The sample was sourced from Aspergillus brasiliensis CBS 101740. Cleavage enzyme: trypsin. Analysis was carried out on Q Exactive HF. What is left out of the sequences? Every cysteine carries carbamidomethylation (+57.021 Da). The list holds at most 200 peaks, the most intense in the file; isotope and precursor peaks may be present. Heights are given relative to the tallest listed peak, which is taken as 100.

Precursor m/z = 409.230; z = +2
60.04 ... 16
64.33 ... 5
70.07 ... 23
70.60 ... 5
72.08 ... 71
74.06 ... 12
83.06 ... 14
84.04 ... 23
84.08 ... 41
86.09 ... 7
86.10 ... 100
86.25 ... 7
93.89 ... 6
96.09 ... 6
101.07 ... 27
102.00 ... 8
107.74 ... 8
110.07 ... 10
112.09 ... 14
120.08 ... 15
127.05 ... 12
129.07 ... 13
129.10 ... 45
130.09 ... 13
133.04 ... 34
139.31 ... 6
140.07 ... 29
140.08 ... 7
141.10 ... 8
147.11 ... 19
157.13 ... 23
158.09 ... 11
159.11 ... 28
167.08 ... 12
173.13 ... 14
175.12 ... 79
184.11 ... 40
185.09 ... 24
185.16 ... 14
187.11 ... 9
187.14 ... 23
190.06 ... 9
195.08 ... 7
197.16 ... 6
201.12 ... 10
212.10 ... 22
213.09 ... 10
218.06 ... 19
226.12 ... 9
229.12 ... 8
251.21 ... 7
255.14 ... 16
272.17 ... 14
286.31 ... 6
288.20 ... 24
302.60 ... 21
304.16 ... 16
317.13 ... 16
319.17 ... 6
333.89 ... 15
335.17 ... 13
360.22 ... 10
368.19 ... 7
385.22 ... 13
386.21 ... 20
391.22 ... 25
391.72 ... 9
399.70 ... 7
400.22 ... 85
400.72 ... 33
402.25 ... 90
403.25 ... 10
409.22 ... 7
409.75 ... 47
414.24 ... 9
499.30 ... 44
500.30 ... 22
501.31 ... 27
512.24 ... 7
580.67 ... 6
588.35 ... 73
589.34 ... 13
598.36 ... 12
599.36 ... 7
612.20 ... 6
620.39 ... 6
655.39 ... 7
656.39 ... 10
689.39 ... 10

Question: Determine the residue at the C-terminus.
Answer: The residue is arginine (R).

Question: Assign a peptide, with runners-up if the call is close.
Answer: {"QTSVNLR": "99%"}

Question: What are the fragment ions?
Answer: 175.12 = y1+, 288.20 = y2+, 402.25 = y3+, 501.31 = y4+, 588.35 = y5+, 689.39 = y6+, 158.09 = y1-NH3+, 385.22 = y3-NH3+, 212.10 = b2-H2O+, 213.09 = b2-NH3+, 512.24 = b5-H2O+, 101.07 = a1+, 400.22 = precursor-H2O++, 159.11 = internal-SV-CO, 187.11 = internal-SV, 60.04 = Imm-S, 72.08 = Imm-V, 74.06 = Imm-T, 84.04 = Imm-Q-NH3, 86.10 = Imm-L/I, 112.09 = Imm-R-NH3, 400.72 = precursor-H2O++ isotope, 403.25 = y3+ isotope
Likely also present: CGVINPR, charge 2, m/z 408.21; its peaks: 218.06 = b2+, 272.17 = y2+, 317.13 = b3+, 386.21 = y3+, 499.30 = y4+, 655.39 = y6+